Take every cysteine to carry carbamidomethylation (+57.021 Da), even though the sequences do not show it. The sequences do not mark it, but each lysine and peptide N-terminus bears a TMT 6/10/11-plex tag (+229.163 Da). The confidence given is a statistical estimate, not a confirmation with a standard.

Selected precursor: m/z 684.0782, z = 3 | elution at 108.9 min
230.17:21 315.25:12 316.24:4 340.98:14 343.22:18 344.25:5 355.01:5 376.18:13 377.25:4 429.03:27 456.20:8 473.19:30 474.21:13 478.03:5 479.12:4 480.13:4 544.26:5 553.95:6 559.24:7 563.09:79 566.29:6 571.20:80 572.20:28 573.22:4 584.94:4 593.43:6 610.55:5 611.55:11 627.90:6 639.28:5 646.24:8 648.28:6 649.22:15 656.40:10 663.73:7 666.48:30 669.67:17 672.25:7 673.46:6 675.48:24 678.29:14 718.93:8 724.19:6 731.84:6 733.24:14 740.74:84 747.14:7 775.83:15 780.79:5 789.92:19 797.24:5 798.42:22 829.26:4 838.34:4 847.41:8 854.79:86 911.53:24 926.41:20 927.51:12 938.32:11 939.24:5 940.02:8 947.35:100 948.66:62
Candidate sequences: unassigned

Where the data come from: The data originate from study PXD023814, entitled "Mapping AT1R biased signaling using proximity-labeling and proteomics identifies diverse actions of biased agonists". Origin (species): Homo sapiens. Sample conditions: material: cells (streptavidin-enriched proximity-labeled proteins); genotype: doxycycline-inducible AT1R-APEX overexpression; extract: biotin-streptavidin enrichment; method: TMT multiplexed labeling, Orbitrap. Digestion enzyme: trypsin. Precursor fragmentation: CID. Fragments were measured at unit resolution, so match them within 0.5 m/z.